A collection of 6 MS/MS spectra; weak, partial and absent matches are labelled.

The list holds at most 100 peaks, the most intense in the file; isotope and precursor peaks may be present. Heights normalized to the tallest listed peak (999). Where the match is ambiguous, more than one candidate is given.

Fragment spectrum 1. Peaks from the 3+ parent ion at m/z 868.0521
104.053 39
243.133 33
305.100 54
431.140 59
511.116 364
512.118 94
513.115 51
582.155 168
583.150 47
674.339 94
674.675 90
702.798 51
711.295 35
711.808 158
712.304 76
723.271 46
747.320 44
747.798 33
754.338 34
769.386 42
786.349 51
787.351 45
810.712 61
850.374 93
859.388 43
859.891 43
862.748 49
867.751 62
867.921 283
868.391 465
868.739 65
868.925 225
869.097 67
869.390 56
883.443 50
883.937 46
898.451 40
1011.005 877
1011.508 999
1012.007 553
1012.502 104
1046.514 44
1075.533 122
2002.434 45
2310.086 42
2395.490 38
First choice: (+42.01)-MMC(+45.99)GAPSATQPATAETQHIADQVR [toss-up]
Marked peaks: 883.443 y16++; 1011.005 y19++; 1046.514 y20++; 305.100 b2; 511.116 b4; 582.155 b5; 104.053 Imm-M; 512.118 b4 13C; 883.937 y16++ 13C; 1011.508 y19++ 13C; 1012.007 y19++ 13C2; 1012.502 y19++ 13C3

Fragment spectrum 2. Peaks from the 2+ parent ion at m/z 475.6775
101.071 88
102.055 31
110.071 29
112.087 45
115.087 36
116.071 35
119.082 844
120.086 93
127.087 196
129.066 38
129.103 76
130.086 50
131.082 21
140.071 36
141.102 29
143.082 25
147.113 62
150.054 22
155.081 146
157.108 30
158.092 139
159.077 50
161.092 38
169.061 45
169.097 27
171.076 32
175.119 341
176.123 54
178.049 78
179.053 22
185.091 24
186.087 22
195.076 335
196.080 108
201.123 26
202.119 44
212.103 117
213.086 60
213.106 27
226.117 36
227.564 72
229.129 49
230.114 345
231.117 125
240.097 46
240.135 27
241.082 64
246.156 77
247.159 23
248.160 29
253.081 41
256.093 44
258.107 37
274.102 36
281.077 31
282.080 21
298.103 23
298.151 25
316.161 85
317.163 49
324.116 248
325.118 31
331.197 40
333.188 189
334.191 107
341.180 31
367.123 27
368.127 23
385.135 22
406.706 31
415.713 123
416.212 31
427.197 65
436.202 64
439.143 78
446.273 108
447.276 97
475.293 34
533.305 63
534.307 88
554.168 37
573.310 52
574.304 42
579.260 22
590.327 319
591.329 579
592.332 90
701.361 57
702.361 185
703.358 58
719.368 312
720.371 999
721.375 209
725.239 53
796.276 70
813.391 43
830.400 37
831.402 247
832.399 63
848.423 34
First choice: GPAGNN(+0.98)DC(+45.99)R [very likely]
Marked peaks: 175.119 y1; 324.116 y2; 439.143 y3; 554.168 y4; 725.239 y6; 796.276 y7; 155.081 b2; 226.117 b3; 157.108 y1-H2O; 158.092 y1-NH3; 127.087 a2; 112.087 Imm-R-NH3; 176.123 y1 13C; 325.118 y2 13C

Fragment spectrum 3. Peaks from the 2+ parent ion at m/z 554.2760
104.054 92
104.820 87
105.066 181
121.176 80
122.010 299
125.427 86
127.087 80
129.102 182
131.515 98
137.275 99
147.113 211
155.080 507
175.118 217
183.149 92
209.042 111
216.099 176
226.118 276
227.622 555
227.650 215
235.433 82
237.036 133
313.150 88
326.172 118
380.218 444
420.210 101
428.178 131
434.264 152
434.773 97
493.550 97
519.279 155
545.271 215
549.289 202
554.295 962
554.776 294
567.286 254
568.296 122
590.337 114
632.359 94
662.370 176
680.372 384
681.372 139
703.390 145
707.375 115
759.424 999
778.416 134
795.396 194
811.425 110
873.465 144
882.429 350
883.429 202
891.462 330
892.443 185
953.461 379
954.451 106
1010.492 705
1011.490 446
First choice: PGASDLTGSFR [near certain]
Marked peaks: 175.118 y1; 567.286 y5; 680.372 y6; 795.396 y7; 882.429 y8; 953.461 y9; 1010.492 y10; 155.080 b2; 226.118 b3; 313.150 b4; 428.178 b5; 127.087 a2; 545.271 precursor-H2O++; 216.099 int(GAS); 681.372 y6 13C; 883.429 y8 13C; 1011.490 y10 13C

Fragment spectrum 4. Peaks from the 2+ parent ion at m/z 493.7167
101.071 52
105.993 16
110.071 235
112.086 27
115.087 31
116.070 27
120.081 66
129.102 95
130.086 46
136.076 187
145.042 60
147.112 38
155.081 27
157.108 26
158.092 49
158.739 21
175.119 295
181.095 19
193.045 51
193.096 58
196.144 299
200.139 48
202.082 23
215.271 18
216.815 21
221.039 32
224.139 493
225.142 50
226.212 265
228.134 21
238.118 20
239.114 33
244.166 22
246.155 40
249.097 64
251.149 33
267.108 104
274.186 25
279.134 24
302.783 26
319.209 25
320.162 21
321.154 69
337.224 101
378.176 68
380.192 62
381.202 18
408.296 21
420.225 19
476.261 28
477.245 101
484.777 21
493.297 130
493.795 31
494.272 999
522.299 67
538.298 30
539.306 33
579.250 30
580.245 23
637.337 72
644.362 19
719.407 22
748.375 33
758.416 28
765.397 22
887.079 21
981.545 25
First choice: C(+45.99)AQDYLAR isolated at M+1 [near certain]
Marked peaks: 175.119 y1; 246.155 y2; 522.299 y4; 637.337 y5; 765.397 y6; 221.039 b2; 157.108 y1-H2O; 158.092 y1-NH3; 748.375 y6-NH3; 193.045 a2; 101.071 Imm-Q; 112.086 Imm-R-NH3; 136.076 Imm-Y

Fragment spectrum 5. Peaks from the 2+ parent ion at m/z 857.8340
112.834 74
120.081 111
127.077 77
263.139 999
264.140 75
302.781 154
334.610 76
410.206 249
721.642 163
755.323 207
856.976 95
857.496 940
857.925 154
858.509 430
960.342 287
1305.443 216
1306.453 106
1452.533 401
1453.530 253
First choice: C(+45.99)PPETDDGVPC(+45.99)VFPF [toss-up]
Marked peaks: 263.139 y2; 410.206 y3; 755.323 y6; 960.342 b9; 1452.533 b13; 120.081 Imm-F; 264.140 y2 13C; 1453.530 b13 13C

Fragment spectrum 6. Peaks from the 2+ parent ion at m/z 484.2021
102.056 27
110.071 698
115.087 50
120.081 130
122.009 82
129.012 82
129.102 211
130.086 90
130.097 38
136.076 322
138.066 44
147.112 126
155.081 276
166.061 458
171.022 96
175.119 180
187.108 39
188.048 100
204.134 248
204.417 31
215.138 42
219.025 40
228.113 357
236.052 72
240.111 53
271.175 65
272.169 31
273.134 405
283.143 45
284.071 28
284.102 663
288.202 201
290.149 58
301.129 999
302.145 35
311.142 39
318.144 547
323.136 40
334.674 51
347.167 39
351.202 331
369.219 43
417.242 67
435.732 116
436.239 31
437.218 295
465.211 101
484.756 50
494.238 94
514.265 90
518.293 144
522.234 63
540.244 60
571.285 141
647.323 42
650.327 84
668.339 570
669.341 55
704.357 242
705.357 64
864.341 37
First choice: NC(+45.99)GETELR [very likely]
Marked peaks: 175.119 y1; 288.202 y2; 417.242 y3; 518.293 y4; 704.357 y6; 271.175 y2-NH3; 236.052 a2; 102.056 Imm-E; 705.357 y6 13C

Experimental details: The sample was sourced from Homo sapiens. Sample conditions: strain: HEK293T; material: whole-cell lysate; extract: none (whole-cell digest); pool: Control-PEROXO and HA-PEROXO cells combined, high pH fractionated. Protein digestion was performed with trypsin. Instrument: Q Exactive HF-X.